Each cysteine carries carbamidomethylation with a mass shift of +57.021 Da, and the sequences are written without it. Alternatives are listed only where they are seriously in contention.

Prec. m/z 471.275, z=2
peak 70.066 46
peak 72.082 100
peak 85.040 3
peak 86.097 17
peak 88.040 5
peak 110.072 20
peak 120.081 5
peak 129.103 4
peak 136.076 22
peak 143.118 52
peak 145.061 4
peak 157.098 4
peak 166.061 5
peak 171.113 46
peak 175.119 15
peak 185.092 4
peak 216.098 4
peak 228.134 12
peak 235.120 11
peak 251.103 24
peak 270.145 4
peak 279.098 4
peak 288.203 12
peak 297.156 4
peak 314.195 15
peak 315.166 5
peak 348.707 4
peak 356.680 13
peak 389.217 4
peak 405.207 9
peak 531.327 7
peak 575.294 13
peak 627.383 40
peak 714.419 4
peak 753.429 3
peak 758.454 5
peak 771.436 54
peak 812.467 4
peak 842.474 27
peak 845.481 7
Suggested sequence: VAGSPLEIR
How sure: 0.99
Runners-up: none in contention
Modified residues: none | Calculated mass: 940.5342 Da | Bonds covered: 6 of 8 | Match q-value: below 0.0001 | Species: Photorhabdus laumondii | Measured neutral mass: 940.535 Da | Order not fixed by the main ion series: P5-E7
Labelled peaks:
peak 70.066 46 imm P
peak 72.082 100 imm V
peak 85.040 3 n/a
peak 86.097 17 imm L/I
peak 88.040 5 n/a
peak 110.072 20 n/a
peak 120.081 5 n/a
peak 129.103 4 n/a
peak 136.076 22 n/a
peak 143.118 52 a2
peak 145.061 4 internal GS
peak 157.098 4 internal SP-CO
peak 166.061 5 n/a
peak 171.113 46 b2
peak 175.119 15 y1
peak 185.092 4 internal SP
peak 216.098 4 internal AGS
peak 228.134 12 b3
peak 235.120 11 n/a
peak 251.103 24 n/a
peak 270.145 4 n/a
peak 279.098 4 n/a
peak 288.203 12 y2
peak 297.156 4 b4-H2O
peak 314.195 15 y5++
peak 315.166 5 b4
peak 348.707 4 y6-H2O++
peak 356.680 13 n/a
peak 389.217 4 n/a
peak 405.207 9 n/a
peak 531.327 7 n/a
peak 575.294 13 n/a
peak 627.383 40 y5
peak 714.419 4 y6
peak 753.429 3 y7-H2O
peak 758.454 5 n/a
peak 771.436 54 y7
peak 812.467 4 n/a
peak 842.474 27 y8
peak 845.481 7 n/a

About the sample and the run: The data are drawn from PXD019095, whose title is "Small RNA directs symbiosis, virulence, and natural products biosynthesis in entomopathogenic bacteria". Sample: Photorhabdus laumondii. Proteolysis: trypsin. Mass spectrometer: Q Exactive.